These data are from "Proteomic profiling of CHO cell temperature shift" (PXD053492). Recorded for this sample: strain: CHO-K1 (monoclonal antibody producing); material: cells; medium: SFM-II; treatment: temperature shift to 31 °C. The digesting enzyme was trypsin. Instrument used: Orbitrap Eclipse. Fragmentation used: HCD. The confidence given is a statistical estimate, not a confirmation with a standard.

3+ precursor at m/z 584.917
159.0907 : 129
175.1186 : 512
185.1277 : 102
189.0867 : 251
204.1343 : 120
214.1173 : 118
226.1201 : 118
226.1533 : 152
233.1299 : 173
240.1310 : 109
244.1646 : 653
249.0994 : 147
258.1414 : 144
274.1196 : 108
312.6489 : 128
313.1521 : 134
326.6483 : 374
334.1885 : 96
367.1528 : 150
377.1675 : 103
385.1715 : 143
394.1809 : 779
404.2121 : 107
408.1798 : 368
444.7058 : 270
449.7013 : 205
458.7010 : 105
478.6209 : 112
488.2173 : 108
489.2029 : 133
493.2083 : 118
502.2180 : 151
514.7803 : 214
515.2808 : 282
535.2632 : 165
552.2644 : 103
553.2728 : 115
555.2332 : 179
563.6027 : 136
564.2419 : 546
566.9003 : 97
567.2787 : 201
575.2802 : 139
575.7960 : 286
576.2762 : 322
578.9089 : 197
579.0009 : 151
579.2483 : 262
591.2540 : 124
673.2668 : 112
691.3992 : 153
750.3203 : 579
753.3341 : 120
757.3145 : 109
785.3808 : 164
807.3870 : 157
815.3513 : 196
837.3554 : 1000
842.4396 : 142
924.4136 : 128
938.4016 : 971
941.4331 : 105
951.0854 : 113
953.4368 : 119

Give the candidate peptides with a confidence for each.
{"HKC[Carbamidomethyl]EPYTSWC[Carbamidomethyl]QEK": "99%"}

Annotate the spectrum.
404.2121	y3
564.2419	y4
750.3203	y5
837.3554	y6
938.4016	y7
555.2332	b4
326.6483	b5++
815.3513	b6
408.1798	b6++
458.7010	b7++
502.2180	b8++
258.1414	y2-H2O
367.1528	y5-NH3++
591.2540	y9-NH3++
449.7013	b7-H2O++
493.2083	b8-H2O++
578.9089	precursor-H2O+++
579.2483	precursor-NH3+++
189.0867	int TS
274.1196	int SW
159.0907	immonium W

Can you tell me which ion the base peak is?
The m/z 837.3554 peak is y6, meaning the last 6 residues (SWCQEK), charge 1+.

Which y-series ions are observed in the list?
y3, y4, y5, y6 and y7.